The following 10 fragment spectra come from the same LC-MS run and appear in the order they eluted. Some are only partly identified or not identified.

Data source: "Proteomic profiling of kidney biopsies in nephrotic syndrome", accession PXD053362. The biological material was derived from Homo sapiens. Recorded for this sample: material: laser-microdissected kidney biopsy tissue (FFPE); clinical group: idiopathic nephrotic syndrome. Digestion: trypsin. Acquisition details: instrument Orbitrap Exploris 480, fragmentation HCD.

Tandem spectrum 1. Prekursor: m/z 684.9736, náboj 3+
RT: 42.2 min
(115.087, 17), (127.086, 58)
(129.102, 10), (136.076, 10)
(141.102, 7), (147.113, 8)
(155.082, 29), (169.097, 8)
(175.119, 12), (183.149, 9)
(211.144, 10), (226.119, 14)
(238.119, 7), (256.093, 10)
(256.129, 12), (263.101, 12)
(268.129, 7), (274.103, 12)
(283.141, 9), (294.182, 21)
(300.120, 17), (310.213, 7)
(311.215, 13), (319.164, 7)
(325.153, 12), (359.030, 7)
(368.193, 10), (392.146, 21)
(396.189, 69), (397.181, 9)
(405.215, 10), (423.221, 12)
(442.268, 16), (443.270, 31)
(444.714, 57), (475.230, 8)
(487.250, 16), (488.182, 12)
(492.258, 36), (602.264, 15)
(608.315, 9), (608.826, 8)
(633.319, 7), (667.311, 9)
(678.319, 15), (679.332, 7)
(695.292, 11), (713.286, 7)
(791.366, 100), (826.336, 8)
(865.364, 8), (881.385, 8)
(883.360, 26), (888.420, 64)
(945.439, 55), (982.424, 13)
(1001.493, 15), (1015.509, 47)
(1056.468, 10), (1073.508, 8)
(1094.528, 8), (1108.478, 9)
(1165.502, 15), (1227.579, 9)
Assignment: GPP(+15.99)GAP(+15.99)GEMGPQGPP(+15.99)GEP(+15.99)GFR
Conf.: 70%
Close rivals: n/a
Marked peaks:
(115.087, 17) [none], (127.086, 58) [a2]
(129.102, 10) [none], (136.076, 10) [none]
(141.102, 7) [none], (147.113, 8) [none]
(155.082, 29) [b2], (169.097, 8) [none]
(175.119, 12) [y1], (183.149, 9) [none]
(211.144, 10) [none], (226.119, 14) [int. PQ]
(238.119, 7) [y4-NH3(2+)], (256.093, 10) [none]
(256.129, 12) [none], (263.101, 12) [none]
(268.129, 7) [b3], (274.103, 12) [none]
(283.141, 9) [int. GPQ], (294.182, 21) [none]
(300.120, 17) [int. P(+15.99)GE], (310.213, 7) [none]
(311.215, 13) [none], (319.164, 7) [none]
(325.153, 12) [b4], (359.030, 7) [none]
(368.193, 10) [a5], (392.146, 21) [none]
(396.189, 69) [b5], (397.181, 9) [none]
(405.215, 10) [none], (423.221, 12) [none]
(442.268, 16) [none], (443.270, 31) [none]
(444.714, 57) [y8(2+)], (475.230, 8) [y4-NH3]
(487.250, 16) [none], (488.182, 12) [int. P(+15.99)GEMG]
(492.258, 36) [y4], (602.264, 15) [none]
(608.315, 9) [none], (608.826, 8) [none]
(633.319, 7) [none], (667.311, 9) [none]
(678.319, 15) [y6], (679.332, 7) [none]
(695.292, 11) [b8], (713.286, 7) [none]
(791.366, 100) [y7], (826.336, 8) [b9]
(865.364, 8) [b10-H2O], (881.385, 8) [none]
(883.360, 26) [b10], (888.420, 64) [y8]
(945.439, 55) [y9], (982.424, 13) [none]
(1001.493, 15) [none], (1015.509, 47) [none]
(1056.468, 10) [y10-NH3], (1073.508, 8) [y10]
(1094.528, 8) [none], (1108.478, 9) [b12]
(1165.502, 15) [b13], (1227.579, 9) [y12]

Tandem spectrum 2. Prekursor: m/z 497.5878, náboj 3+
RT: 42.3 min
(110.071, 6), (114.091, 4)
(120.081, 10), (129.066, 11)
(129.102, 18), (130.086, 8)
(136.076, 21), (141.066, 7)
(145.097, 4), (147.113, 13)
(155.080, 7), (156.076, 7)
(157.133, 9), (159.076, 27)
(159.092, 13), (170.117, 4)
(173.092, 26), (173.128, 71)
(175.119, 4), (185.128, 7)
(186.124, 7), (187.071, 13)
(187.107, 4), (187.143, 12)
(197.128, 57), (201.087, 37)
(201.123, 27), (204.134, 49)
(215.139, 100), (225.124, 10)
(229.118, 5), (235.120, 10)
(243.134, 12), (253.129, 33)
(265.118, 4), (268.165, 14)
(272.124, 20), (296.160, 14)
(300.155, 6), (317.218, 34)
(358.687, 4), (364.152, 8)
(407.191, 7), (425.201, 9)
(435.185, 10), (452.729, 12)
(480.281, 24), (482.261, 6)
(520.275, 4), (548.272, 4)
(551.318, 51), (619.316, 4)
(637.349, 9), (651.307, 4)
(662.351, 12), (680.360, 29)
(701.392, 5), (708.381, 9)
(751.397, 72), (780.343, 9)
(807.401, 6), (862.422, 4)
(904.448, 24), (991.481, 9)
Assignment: SLADLSPSTHYTAK
Conf.: 95%
Close rivals: n/a
Modifications: none
Precursor error: +0.2 ppm
Peptide ends: one end was not made by the enzyme
Marked peaks:
(110.071, 6) [H immonium], (114.091, 4) [none]
(120.081, 10) [none], (129.066, 11) [none]
(129.102, 18) [y1-H2O], (130.086, 8) [y1-NH3]
(136.076, 21) [Y immonium], (141.066, 7) [none]
(145.097, 4) [none], (147.113, 13) [y1]
(155.080, 7) [none], (156.076, 7) [none]
(157.133, 9) [none], (159.076, 27) [none]
(159.092, 13) [none], (170.117, 4) [none]
(173.092, 26) [none], (173.128, 71) [a2]
(175.119, 4) [none], (185.128, 7) [none]
(186.124, 7) [none], (187.071, 13) [none]
(187.107, 4) [none], (187.143, 12) [none]
(197.128, 57) [none], (201.087, 37) [none]
(201.123, 27) [b2], (204.134, 49) [none]
(215.139, 100) [none], (225.124, 10) [none]
(229.118, 5) [none], (235.120, 10) [none]
(243.134, 12) [none], (253.129, 33) [none]
(265.118, 4) [none], (268.165, 14) [none]
(272.124, 20) [none], (296.160, 14) [none]
(300.155, 6) [none], (317.218, 34) [none]
(358.687, 4) [none], (364.152, 8) [none]
(407.191, 7) [none], (425.201, 9) [none]
(435.185, 10) [none], (452.729, 12) [y8(2+)]
(480.281, 24) [none], (482.261, 6) [y4]
(520.275, 4) [none], (548.272, 4) [none]
(551.318, 51) [none], (619.316, 4) [y5]
(637.349, 9) [none], (651.307, 4) [none]
(662.351, 12) [none], (680.360, 29) [none]
(701.392, 5) [none], (708.381, 9) [none]
(751.397, 72) [none], (780.343, 9) [none]
(807.401, 6) [y7], (862.422, 4) [none]
(904.448, 24) [y8], (991.481, 9) [y9]

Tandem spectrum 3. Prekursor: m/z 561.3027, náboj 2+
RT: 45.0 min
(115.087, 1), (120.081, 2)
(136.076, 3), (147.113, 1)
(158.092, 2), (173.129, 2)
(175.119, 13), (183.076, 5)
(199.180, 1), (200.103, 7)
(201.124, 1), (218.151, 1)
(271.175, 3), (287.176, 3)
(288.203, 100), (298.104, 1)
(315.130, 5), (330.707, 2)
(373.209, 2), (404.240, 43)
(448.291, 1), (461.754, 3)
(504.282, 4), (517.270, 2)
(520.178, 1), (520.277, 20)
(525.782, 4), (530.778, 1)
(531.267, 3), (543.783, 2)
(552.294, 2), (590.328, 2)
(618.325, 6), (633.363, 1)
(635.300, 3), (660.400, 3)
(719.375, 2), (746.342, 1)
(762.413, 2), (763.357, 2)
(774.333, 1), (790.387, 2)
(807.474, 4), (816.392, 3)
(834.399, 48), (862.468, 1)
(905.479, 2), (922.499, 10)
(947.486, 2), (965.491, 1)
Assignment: unassigned

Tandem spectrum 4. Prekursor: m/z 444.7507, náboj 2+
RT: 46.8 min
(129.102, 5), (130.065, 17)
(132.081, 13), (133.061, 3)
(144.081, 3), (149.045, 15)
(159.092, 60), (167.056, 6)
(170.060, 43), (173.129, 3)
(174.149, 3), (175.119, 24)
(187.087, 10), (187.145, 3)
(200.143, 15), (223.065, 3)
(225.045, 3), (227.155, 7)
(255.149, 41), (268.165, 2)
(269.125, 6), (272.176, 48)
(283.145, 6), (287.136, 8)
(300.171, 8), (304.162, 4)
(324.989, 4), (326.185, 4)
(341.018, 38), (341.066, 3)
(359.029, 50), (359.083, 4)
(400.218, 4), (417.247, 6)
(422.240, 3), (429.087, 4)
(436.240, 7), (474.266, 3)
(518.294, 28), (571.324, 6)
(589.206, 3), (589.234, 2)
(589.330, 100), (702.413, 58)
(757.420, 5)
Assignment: WLATIER
Conf.: 99%
Close rivals: n/a
Modifications: none
Precursor error: +0.4 ppm
Peptide ends: one end was not made by the enzyme
Marked peaks:
(129.102, 5) [none], (130.065, 17) [none]
(132.081, 13) [none], (133.061, 3) [none]
(144.081, 3) [none], (149.045, 15) [none]
(159.092, 60) [W immonium], (167.056, 6) [none]
(170.060, 43) [none], (173.129, 3) [none]
(174.149, 3) [none], (175.119, 24) [y1]
(187.087, 10) [none], (187.145, 3) [none]
(200.143, 15) [none], (223.065, 3) [none]
(225.045, 3) [none], (227.155, 7) [none]
(255.149, 41) [none], (268.165, 2) [none]
(269.125, 6) [none], (272.176, 48) [a2]
(283.145, 6) [none], (287.136, 8) [y2-NH3]
(300.171, 8) [b2], (304.162, 4) [y2]
(324.989, 4) [none], (326.185, 4) [none]
(341.018, 38) [none], (341.066, 3) [none]
(359.029, 50) [none], (359.083, 4) [none]
(400.218, 4) [y3-NH3], (417.247, 6) [y3]
(422.240, 3) [none], (429.087, 4) [none]
(436.240, 7) [p-NH3(2+)], (474.266, 3) [none]
(518.294, 28) [y4], (571.324, 6) [y5-H2O]
(589.206, 3) [none], (589.234, 2) [none]
(589.330, 100) [y5], (702.413, 58) [y6]
(757.420, 5) [none]

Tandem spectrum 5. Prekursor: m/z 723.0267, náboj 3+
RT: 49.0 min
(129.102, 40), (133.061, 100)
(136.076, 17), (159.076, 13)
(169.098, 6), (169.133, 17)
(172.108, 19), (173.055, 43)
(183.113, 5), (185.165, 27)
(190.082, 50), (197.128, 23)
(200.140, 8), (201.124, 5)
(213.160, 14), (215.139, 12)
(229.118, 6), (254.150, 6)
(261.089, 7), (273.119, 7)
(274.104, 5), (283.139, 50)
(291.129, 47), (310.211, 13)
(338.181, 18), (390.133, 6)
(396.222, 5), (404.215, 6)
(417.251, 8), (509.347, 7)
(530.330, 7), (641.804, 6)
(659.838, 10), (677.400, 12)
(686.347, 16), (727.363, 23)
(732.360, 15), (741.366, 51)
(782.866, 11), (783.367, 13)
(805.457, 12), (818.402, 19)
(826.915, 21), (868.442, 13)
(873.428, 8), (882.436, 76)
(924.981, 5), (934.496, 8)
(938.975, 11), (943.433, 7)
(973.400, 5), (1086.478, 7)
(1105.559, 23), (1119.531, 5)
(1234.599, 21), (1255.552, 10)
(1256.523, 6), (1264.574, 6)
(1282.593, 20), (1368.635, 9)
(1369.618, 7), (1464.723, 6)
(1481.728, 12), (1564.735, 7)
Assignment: no peptide assigned

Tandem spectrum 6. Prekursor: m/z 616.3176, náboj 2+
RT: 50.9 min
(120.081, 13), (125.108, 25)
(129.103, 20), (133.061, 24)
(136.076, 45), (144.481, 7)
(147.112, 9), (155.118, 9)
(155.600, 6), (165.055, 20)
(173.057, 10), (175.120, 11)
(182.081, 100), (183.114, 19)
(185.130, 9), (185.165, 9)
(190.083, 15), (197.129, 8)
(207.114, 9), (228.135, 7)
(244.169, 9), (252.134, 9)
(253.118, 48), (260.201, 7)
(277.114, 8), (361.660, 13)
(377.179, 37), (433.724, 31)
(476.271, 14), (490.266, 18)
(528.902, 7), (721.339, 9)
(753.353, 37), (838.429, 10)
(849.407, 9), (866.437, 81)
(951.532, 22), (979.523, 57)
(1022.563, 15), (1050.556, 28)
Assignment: IDTLM(+15.99)YLLAY
Conf.: 75%
Close rivals: n/a
Marked peaks:
(120.081, 13) [none], (125.108, 25) [none]
(129.103, 20) [none], (133.061, 24) [none]
(136.076, 45) [Y immonium], (144.481, 7) [none]
(147.112, 9) [none], (155.118, 9) [none]
(155.600, 6) [none], (165.055, 20) [none]
(173.057, 10) [none], (175.120, 11) [none]
(182.081, 100) [y1], (183.114, 19) [none]
(185.130, 9) [int. LA], (185.165, 9) [none]
(190.083, 15) [none], (197.129, 8) [none]
(207.114, 9) [none], (228.135, 7) [none]
(244.169, 9) [none], (252.134, 9) [none]
(253.118, 48) [y2], (260.201, 7) [none]
(277.114, 8) [none], (361.660, 13) [none]
(377.179, 37) [none], (433.724, 31) [none]
(476.271, 14) [none], (490.266, 18) [none]
(528.902, 7) [none], (721.339, 9) [none]
(753.353, 37) [b6], (838.429, 10) [none]
(849.407, 9) [none], (866.437, 81) [b7]
(951.532, 22) [a8], (979.523, 57) [b8]
(1022.563, 15) [a9], (1050.556, 28) [b9]

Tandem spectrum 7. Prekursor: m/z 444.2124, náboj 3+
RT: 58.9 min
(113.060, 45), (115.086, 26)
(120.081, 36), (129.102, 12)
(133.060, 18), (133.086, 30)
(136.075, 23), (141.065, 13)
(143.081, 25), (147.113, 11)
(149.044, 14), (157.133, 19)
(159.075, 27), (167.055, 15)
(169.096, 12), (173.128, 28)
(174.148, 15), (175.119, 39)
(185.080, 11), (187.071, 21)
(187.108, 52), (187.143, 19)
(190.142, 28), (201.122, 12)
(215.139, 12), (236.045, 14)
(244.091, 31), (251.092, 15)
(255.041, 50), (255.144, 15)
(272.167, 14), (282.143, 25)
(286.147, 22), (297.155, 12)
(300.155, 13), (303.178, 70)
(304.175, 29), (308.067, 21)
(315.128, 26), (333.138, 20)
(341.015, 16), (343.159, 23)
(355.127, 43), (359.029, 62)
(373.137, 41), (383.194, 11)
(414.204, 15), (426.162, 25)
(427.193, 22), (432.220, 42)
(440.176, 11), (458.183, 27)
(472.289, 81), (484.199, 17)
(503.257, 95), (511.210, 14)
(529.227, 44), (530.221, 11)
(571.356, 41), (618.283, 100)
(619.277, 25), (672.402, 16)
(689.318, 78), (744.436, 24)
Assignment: N(+0.98)VQDAIADAEQR
Conf.: 85%
Close rivals: NVQ(+0.98)DAIADAEQR (15%)
Modifications: deamidation on N1
Precursor error: -0.5 ppm
Marked peaks for the first candidate:
(113.060, 45) [none], (115.086, 26) [none]
(120.081, 36) [none], (129.102, 12) [none]
(133.060, 18) [none], (133.086, 30) [none]
(136.075, 23) [none], (141.065, 13) [none]
(143.081, 25) [none], (147.113, 11) [none]
(149.044, 14) [none], (157.133, 19) [none]
(159.075, 27) [none], (167.055, 15) [none]
(169.096, 12) [none], (173.128, 28) [none]
(174.148, 15) [none], (175.119, 39) [y1]
(185.080, 11) [none], (187.071, 21) [none]
(187.108, 52) [a2], (187.143, 19) [none]
(190.142, 28) [none], (201.122, 12) [none]
(215.139, 12) [none], (236.045, 14) [none]
(244.091, 31) [none], (251.092, 15) [none]
(255.041, 50) [none], (255.144, 15) [none]
(272.167, 14) [none], (282.143, 25) [none]
(286.147, 22) [y2-NH3], (297.155, 12) [none]
(300.155, 13) [int. DAI], (303.178, 70) [y2]
(304.175, 29) [none], (308.067, 21) [none]
(315.128, 26) [int. QDA], (333.138, 20) [none]
(341.015, 16) [none], (343.159, 23) [b3]
(355.127, 43) [none], (359.029, 62) [none]
(373.137, 41) [none], (383.194, 11) [none]
(414.204, 15) [none], (426.162, 25) [none]
(427.193, 22) [none], (432.220, 42) [y3]
(440.176, 11) [b4-H2O], (458.183, 27) [b4]
(472.289, 81) [none], (484.199, 17) [none]
(503.257, 95) [y4], (511.210, 14) [b5-H2O]
(529.227, 44) [b5], (530.221, 11) [none]
(571.356, 41) [none], (618.283, 100) [y5]
(619.277, 25) [none], (672.402, 16) [none]
(689.318, 78) [y6], (744.436, 24) [none]

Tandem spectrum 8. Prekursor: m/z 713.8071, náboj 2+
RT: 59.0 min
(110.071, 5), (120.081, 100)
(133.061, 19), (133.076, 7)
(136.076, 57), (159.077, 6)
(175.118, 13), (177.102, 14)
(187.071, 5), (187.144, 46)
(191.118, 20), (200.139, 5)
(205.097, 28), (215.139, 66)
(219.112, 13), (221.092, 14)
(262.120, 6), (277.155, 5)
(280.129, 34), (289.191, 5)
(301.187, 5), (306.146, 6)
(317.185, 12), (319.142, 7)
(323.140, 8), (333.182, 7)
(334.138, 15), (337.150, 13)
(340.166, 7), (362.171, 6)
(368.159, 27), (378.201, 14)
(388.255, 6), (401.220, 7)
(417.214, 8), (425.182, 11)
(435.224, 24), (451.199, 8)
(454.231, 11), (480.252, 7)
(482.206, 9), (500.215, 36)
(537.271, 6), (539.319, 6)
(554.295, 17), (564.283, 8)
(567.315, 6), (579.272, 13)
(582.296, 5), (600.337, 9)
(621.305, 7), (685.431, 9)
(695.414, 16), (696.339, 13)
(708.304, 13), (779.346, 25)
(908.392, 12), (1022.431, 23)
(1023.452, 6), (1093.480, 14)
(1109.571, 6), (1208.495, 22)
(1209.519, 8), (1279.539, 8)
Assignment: FADANEAESWMR
Conf.: 99%
Close rivals: n/a
Modifications: none
Precursor error: +0.9 ppm
Peptide ends: one end was not made by the enzyme
Marked peaks:
(110.071, 5) [none], (120.081, 100) [F immonium]
(133.061, 19) [none], (133.076, 7) [none]
(136.076, 57) [none], (159.077, 6) [none]
(175.118, 13) [y1], (177.102, 14) [none]
(187.071, 5) [none], (187.144, 46) [none]
(191.118, 20) [a2], (200.139, 5) [none]
(205.097, 28) [none], (215.139, 66) [none]
(219.112, 13) [b2], (221.092, 14) [none]
(262.120, 6) [none], (277.155, 5) [none]
(280.129, 34) [none], (289.191, 5) [none]
(301.187, 5) [none], (306.146, 6) [a3]
(317.185, 12) [none], (319.142, 7) [none]
(323.140, 8) [none], (333.182, 7) [none]
(334.138, 15) [b3], (337.150, 13) [none]
(340.166, 7) [none], (362.171, 6) [none]
(368.159, 27) [none], (378.201, 14) [none]
(388.255, 6) [none], (401.220, 7) [none]
(417.214, 8) [none], (425.182, 11) [none]
(435.224, 24) [none], (451.199, 8) [none]
(454.231, 11) [none], (480.252, 7) [none]
(482.206, 9) [none], (500.215, 36) [none]
(537.271, 6) [none], (539.319, 6) [none]
(554.295, 17) [none], (564.283, 8) [none]
(567.315, 6) [none], (579.272, 13) [y4]
(582.296, 5) [none], (600.337, 9) [none]
(621.305, 7) [none], (685.431, 9) [none]
(695.414, 16) [none], (696.339, 13) [none]
(708.304, 13) [y5], (779.346, 25) [y6]
(908.392, 12) [y7], (1022.431, 23) [y8]
(1023.452, 6) [none], (1093.480, 14) [y9]
(1109.571, 6) [none], (1208.495, 22) [y10]
(1209.519, 8) [none], (1279.539, 8) [y11]

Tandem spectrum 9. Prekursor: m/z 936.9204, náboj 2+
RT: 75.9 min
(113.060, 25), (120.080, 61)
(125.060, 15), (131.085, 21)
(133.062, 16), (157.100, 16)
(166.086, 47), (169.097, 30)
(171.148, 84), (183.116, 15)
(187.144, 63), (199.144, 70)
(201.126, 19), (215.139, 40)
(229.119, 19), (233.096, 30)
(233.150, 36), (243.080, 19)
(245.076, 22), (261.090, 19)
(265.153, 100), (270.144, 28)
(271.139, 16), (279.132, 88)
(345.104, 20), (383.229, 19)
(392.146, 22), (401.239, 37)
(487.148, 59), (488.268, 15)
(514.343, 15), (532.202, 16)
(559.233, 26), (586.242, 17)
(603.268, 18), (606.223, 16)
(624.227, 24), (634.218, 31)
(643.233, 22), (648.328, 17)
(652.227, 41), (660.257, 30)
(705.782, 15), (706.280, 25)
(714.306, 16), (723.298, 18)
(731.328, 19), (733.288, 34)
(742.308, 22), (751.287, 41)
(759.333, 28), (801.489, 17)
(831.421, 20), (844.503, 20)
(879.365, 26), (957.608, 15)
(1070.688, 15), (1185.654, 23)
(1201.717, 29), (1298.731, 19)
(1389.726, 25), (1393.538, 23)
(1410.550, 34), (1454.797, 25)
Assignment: EMEDFVQSSGENGVVVF
Conf.: 90%
Close rivals: n/a
Modifications: none
Precursor error: +0.8 ppm
Peptide ends: one end was not made by the enzyme
Marked peaks:
(113.060, 25) [none], (120.080, 61) [F immonium]
(125.060, 15) [none], (131.085, 21) [none]
(133.062, 16) [none], (157.100, 16) [none]
(166.086, 47) [y1], (169.097, 30) [none]
(171.148, 84) [none], (183.116, 15) [none]
(187.144, 63) [none], (199.144, 70) [none]
(201.126, 19) [none], (215.139, 40) [none]
(229.119, 19) [none], (233.096, 30) [a2]
(233.150, 36) [none], (243.080, 19) [b2-H2O]
(245.076, 22) [none], (261.090, 19) [b2]
(265.153, 100) [y2], (270.144, 28) [none]
(271.139, 16) [int. NGV], (279.132, 88) [none]
(345.104, 20) [none], (383.229, 19) [none]
(392.146, 22) [int. EDF], (401.239, 37) [none]
(487.148, 59) [b4-H2O], (488.268, 15) [none]
(514.343, 15) [none], (532.202, 16) [none]
(559.233, 26) [none], (586.242, 17) [none]
(603.268, 18) [none], (606.223, 16) [none]
(624.227, 24) [none], (634.218, 31) [b5-H2O]
(643.233, 22) [none], (648.328, 17) [none]
(652.227, 41) [b5], (660.257, 30) [none]
(705.782, 15) [none], (706.280, 25) [none]
(714.306, 16) [none], (723.298, 18) [a6]
(731.328, 19) [none], (733.288, 34) [b6-H2O]
(742.308, 22) [none], (751.287, 41) [b6]
(759.333, 28) [none], (801.489, 17) [none]
(831.421, 20) [none], (844.503, 20) [none]
(879.365, 26) [b7], (957.608, 15) [none]
(1070.688, 15) [none], (1185.654, 23) [none]
(1201.717, 29) [none], (1298.731, 19) [none]
(1389.726, 25) [none], (1393.538, 23) [b13-NH3]
(1410.550, 34) [b13], (1454.797, 25) [none]

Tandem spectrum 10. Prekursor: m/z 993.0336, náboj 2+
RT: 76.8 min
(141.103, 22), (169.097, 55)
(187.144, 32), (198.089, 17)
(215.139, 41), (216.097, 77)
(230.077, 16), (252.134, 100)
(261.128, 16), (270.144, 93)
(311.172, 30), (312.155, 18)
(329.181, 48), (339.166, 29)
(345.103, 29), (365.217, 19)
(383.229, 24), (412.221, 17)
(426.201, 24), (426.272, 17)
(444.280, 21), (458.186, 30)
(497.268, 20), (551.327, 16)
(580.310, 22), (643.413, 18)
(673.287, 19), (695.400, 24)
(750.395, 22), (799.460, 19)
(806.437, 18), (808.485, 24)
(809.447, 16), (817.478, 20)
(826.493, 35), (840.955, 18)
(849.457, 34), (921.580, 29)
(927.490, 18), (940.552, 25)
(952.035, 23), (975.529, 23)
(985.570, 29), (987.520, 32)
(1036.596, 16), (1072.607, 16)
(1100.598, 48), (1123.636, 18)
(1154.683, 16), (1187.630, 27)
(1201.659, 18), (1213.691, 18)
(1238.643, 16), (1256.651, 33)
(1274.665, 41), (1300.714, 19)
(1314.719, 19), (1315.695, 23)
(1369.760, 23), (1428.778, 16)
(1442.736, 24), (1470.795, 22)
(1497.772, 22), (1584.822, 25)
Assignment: TINLEKLTEVTWIDGGPV
Conf.: 25%
Close rivals: n/a
Marked peaks:
(141.103, 22) [none], (169.097, 55) [none]
(187.144, 32) [a2], (198.089, 17) [none]
(215.139, 41) [b2], (216.097, 77) [none]
(230.077, 16) [none], (252.134, 100) [none]
(261.128, 16) [none], (270.144, 93) [none]
(311.172, 30) [b3-H2O], (312.155, 18) [b3-NH3]
(329.181, 48) [b3], (339.166, 29) [none]
(345.103, 29) [none], (365.217, 19) [none]
(383.229, 24) [none], (412.221, 17) [none]
(426.201, 24) [y5-H2O], (426.272, 17) [none]
(444.280, 21) [none], (458.186, 30) [none]
(497.268, 20) [none], (551.327, 16) [none]
(580.310, 22) [none], (643.413, 18) [none]
(673.287, 19) [none], (695.400, 24) [none]
(750.395, 22) [none], (799.460, 19) [none]
(806.437, 18) [none], (808.485, 24) [none]
(809.447, 16) [none], (817.478, 20) [none]
(826.493, 35) [none], (840.955, 18) [none]
(849.457, 34) [none], (921.580, 29) [none]
(927.490, 18) [none], (940.552, 25) [none]
(952.035, 23) [none], (975.529, 23) [none]
(985.570, 29) [none], (987.520, 32) [none]
(1036.596, 16) [none], (1072.607, 16) [none]
(1100.598, 48) [none], (1123.636, 18) [b10-H2O]
(1154.683, 16) [none], (1187.630, 27) [none]
(1201.659, 18) [none], (1213.691, 18) [none]
(1238.643, 16) [none], (1256.651, 33) [none]
(1274.665, 41) [none], (1300.714, 19) [none]
(1314.719, 19) [none], (1315.695, 23) [none]
(1369.760, 23) [none], (1428.778, 16) [b12]
(1442.736, 24) [none], (1470.795, 22) [none]
(1497.772, 22) [none], (1584.822, 25) [none]